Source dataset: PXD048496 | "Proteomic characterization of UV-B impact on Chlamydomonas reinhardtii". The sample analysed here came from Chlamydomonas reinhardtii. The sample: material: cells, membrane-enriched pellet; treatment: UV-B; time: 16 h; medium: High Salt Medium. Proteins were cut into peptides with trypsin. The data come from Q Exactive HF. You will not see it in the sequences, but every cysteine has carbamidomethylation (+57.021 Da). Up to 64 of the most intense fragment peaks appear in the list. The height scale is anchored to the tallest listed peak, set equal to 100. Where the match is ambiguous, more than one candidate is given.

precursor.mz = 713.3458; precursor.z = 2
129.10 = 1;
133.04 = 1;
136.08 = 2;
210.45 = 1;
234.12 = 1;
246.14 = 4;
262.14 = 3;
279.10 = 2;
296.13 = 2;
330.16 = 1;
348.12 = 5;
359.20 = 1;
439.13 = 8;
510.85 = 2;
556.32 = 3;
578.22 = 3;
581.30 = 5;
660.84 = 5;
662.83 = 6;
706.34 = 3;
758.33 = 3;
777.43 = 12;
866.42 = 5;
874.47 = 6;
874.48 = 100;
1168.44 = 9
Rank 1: YDCLPPVFATSR [90%]
Mods: only the fixed ones | Chemical formula: C64H96N16O19S | Precursor mass error: +0.8 ppm | Share of listed intensity explained: 67% | Backbone bonds with an ion: 5 of 11 | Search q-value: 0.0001 | Source protein: Uncharacterized protein (CHLRE_07g321400v5, A0A2K3DJ22) | Observed mass: 1424.677 Da | Order not shown by the fragments: Y1-D2, P6-V7, F8-R12
Identified fragments: imm C(cam) at 133.04 | imm Y at 136.08 | b2+ at 279.10 | b3+ at 439.13 | y5+ at 581.30 | y7+ at 777.43 | y8+ at 874.48